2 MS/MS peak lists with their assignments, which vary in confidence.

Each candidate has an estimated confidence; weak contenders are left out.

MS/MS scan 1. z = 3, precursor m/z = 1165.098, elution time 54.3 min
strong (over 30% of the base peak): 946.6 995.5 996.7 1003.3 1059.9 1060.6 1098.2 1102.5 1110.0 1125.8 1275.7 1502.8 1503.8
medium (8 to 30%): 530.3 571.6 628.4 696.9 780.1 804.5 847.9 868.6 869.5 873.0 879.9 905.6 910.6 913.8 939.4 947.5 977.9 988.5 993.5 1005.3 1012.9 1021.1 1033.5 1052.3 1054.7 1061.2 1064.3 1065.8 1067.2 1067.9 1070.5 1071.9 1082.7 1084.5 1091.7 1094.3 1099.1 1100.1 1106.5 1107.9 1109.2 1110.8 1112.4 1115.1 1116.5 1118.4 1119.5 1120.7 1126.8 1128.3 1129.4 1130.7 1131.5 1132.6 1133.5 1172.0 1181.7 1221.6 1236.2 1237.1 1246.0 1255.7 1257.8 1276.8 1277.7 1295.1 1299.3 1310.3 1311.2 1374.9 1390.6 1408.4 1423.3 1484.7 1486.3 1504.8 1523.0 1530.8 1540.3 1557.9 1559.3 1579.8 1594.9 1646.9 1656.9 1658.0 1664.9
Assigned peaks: 628.4 = y5 | 913.8 = y15²⁺ | 995.5 = y16²⁺ +Y | 1109.2 = y18²⁺ +NI | 1275.7 = b10 | 1502.8 = b12 +NI | 530.3 = y5-H3PO4 | 1119.5 = y10-H3PO4 | 946.6 = y16-H3PO4²⁺ | 1059.9 = y18-H3PO4²⁺ | 1484.7 = b12-H2O | 1276.8 = b10 M+1 | 1503.8 = b12 M+1
Leading candidate: EEEEEEEEEINIYAVT(+79.97)EEESDEEGS(+79.97)QEK isolated at M+2
Estimated probability: 30%
Not ruled out: EEEEEEEEEINIYAVTEEES(+79.97)DEEGS(+79.97)QEK isolated at M+2 (25%); EEEEEEEEEINIYAVT(+79.97)EEES(+79.97)DEEGSQEK isolated at M+2 (10%); EEEEEEEEEIN(+0.98)IYAVTEEES(+79.97)DEEGS(+79.97)QEK isolated at M+1 (5%)

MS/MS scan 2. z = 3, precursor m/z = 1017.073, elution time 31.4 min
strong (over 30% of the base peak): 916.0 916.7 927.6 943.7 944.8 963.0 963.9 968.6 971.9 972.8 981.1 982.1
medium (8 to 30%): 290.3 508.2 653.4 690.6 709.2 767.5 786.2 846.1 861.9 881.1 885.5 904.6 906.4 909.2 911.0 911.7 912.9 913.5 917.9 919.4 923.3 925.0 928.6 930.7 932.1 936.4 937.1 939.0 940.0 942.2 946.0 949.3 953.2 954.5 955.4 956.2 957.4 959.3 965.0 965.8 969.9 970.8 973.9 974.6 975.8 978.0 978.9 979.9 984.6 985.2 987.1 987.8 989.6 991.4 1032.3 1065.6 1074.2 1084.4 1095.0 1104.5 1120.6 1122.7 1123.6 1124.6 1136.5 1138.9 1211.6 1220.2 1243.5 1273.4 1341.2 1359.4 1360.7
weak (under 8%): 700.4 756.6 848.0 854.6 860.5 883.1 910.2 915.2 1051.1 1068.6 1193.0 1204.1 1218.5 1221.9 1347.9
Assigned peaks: 653.4 = y7 | 767.5 = y9 +GG | 968.6 = y12 +GGS | 1065.6 = y13 +P | 700.4 = y16²⁺ +NYG | 786.2 = y19²⁺ +GGG | 916.0 = y21²⁺ +PY | 944.8 = y22²⁺ +G | 972.8 = y23²⁺ +G | 957.4 = b9 | 1218.5 = b12 +M(+15.99)GG | 963.9 = b19²⁺ | 915.2 = b19-H3PO4²⁺ | 943.7 = b20-H3PO4²⁺ | 1193.0 = b27-H3PO4²⁺ | 1221.9 = b28-H3PO4²⁺ | 1104.5 = b10 or y14-H2O
Leading candidate: S(+79.97)GNFGGSRNM(+15.99)GGPYGGGNYGPGGSGGSGGYGGR isolated at M+1
Estimated probability: 50%
Not ruled out: SGNFGGS(+79.97)RNM(+15.99)GGPYGGGNYGPGGSGGSGGYGGR isolated at M+1 (25%)

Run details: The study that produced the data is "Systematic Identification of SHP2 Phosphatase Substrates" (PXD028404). This one is from Homo sapiens. The study identifies direct substrates of the tyrosine phosphatase SHP2 (PTPN11) by combining three phosphoproteomic experiments in SHP2-knockout HEK293 cells re-expressing wild-type or substrate-trapping (C459S/D425A) SHP2 after EGF stimulation. The experiments are pull-down of the trapping mutant complex, global phosphotyrosine profiling, and an in vitro dephosphorylation assay of vanadate-released trapped substrates. DOK1 pull-downs were used for validation. Conditions of this sample: strain: HEK293 SHP2 knockout; material: cells; genotype: wild-type SHP2; treatment: EGF. Protease used: trypsin. Measured on LTQ Orbitrap Velos (CID). Expect fragment mass errors of up to 0.5 m/z.